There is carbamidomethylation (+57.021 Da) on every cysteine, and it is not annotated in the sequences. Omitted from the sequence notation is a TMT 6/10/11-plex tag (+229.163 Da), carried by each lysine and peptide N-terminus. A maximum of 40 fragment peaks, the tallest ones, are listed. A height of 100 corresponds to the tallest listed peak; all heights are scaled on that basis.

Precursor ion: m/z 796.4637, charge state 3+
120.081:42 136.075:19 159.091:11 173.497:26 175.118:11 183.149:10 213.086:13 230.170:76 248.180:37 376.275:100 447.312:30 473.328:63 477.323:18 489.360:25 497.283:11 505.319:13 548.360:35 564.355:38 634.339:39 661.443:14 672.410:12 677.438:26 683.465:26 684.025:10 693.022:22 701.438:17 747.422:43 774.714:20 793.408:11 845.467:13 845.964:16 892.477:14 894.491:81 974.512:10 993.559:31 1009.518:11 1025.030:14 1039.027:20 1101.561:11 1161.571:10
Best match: EVLTANDEVIGQVLSTLK
P(correct): 85%
Molecular formula: C100[13C]8H185N23[15N]2O34 | Monoisotopic mass: 2386.3725 Da | Precursor mass error: -1.3 ppm | Species: Sus scrofa | Neutral mass: 2386.369 Da | Order taken from the database: E1-T4, A5-E8, V9-L14, S15-T16
Fragment matches: whole tag at 230.170; y1 at 376.275; y2 at 489.360; b4 at 672.410; y4 at 677.438; b8 at 1101.561

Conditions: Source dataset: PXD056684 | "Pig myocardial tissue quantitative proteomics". The sample was sourced from Sus scrofa domesticus. The sample: strain: Large White; material: myocardial tissue. The digesting enzyme was trypsin. The instrument in this experiment was Orbitrap Fusion; ions were fragmented by HCD.